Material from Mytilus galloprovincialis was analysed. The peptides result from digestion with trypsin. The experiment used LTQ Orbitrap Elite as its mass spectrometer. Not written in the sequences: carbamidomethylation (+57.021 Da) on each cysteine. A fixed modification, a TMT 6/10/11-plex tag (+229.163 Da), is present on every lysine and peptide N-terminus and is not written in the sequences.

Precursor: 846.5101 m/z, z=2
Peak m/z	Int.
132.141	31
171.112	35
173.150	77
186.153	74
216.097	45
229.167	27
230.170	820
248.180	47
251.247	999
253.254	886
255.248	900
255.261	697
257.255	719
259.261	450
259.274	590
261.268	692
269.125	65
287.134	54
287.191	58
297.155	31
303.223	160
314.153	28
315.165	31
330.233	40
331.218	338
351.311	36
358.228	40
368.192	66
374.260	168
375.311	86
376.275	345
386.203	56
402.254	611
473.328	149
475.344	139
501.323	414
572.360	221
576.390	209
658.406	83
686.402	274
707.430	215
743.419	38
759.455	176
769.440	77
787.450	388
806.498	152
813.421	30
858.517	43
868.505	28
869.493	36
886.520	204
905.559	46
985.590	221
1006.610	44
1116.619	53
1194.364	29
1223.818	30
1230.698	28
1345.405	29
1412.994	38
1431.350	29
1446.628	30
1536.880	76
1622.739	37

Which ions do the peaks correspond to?
y1 +K (376.275), y2 +V (475.344), y3 +T (576.390), y4 +M (707.430), y5 +V (806.498), y6 +V (905.559), y7 +T (1006.610), b1 +T (331.218), b2 +A (402.254), b3 +V (501.323), b4 +A (572.360), b5 +N (686.402), b6 +T (787.450), b7 +V (886.520), b8 +V (985.590), b9 +M (1116.619), b6-H2O (769.440), b7-H2O (868.505), b7-NH3 (869.493), a1 (303.223), a2 (374.260), a3 (473.328), a5 (658.406), a6 (759.455), a7 (858.517), ANT-H2O internal (269.125), ANT internal (287.134), NTV-H2O internal (297.155), NTV internal (315.165), VANT internal (386.203), cleaved tag (230.170)

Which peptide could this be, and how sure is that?
#1 TAVANTVVMTVK - 0.99